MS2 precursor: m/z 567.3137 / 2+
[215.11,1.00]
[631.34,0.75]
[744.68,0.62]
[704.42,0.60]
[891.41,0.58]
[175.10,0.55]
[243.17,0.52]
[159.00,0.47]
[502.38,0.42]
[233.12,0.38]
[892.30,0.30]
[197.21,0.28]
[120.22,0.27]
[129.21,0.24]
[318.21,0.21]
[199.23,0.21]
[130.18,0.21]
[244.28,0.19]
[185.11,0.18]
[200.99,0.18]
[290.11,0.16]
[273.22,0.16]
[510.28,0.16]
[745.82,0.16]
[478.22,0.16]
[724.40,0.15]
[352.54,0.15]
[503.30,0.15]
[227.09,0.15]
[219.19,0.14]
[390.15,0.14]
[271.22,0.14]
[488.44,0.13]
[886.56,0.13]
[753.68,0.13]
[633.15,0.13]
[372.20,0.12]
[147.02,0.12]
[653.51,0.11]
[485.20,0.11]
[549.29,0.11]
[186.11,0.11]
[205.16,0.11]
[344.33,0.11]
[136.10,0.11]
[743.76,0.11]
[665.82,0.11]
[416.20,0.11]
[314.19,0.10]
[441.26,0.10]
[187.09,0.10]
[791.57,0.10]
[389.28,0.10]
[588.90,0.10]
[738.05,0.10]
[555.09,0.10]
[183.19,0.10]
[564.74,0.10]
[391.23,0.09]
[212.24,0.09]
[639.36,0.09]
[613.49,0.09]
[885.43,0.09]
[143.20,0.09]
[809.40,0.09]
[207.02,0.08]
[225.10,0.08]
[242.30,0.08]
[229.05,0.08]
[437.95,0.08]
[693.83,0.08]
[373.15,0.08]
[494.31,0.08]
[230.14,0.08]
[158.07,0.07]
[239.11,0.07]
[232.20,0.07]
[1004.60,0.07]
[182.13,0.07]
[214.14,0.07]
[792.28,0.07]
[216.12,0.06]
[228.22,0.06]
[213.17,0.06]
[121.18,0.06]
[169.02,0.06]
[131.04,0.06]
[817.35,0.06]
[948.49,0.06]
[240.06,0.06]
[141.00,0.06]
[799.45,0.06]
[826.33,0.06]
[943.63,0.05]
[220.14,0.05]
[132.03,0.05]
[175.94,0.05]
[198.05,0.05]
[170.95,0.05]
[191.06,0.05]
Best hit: ELFLELVDR
Posterior probability: 99%
Alternative assignments: none
PTMs: none
Theoretical neutral mass: 1132.6128 Da
Explained intensity: 38%
Backbone bonds with an ion: 8 of 8
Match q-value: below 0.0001
Protein: CAIB/BAIF family protein (MSMEG_2073, A0QU46)
Species: Mycolicibacterium smegmatis
Order taken from the database: none
Identified fragments:
- 120.22: F immonium
- 158.07: y1-17
- 175.10: y1
- 215.11: a2
- 225.10: b2-18
- 243.17: b2
- 290.11: y2
- 372.20: b3-18 or y3-17
- 389.28: y3
- 390.15: b3
- 485.20: b4-18 or y4-17
- 502.38: y4
- 631.34: y5
- 744.68: y6
- 745.82: y6 iso1
- 891.41: y7
- 892.30: y7 iso1
- 1004.60: y8

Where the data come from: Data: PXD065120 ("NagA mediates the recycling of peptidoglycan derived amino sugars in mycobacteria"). The sample analysed here came from Mycolicibacterium smegmatis. Conditions of this sample: material: whole cells; medium: Middlebrook 7H9; time: mid-exponential phase (OD600 0.8); genotype: nagA deletion mutant. Protease for the digest: trypsin. The data come from Orbitrap Fusion. The fragment scans are low resolution (about ±0.5 m/z).